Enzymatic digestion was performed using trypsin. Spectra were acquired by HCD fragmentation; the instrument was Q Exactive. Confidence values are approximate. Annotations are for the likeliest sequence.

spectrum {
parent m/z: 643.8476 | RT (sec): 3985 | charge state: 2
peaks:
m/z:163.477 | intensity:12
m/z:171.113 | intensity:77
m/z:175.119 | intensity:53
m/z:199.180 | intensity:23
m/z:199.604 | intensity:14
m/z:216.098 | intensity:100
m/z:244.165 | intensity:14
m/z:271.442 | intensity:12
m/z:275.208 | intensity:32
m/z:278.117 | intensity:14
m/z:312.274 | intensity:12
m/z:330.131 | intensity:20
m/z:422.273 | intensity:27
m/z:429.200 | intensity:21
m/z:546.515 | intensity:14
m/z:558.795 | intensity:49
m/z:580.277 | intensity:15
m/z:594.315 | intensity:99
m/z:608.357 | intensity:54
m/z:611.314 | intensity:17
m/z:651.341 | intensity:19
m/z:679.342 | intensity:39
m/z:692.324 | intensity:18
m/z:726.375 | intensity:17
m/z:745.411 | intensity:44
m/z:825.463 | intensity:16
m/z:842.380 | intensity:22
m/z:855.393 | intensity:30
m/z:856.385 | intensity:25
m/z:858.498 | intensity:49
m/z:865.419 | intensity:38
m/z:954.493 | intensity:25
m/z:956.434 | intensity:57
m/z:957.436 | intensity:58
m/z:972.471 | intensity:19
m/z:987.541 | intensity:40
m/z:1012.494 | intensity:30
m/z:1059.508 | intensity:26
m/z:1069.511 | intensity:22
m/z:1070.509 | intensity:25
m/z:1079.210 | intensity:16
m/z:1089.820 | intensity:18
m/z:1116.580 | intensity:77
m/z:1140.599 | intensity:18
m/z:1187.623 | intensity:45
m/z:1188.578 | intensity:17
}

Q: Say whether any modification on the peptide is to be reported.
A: No modification to report.

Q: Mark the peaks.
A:
275.208  y2
422.273  y3
608.357  y4
745.411  y5
858.498  y6
987.541  y7
1116.580  y8
558.795  y8^2
1187.623  y9
594.315  y9^2
171.113  b2
429.200  b4
679.342  b6
865.419  b7
1012.494  b8
651.341  a6
330.131  internal-AEE

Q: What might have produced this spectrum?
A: VAEELHWFKK
Confidence: 99%

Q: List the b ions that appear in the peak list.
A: b2, b4, b6, b7 and b8.

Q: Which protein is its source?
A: Propionate--CoA ligase (acs, O67872), residues 49 to 58.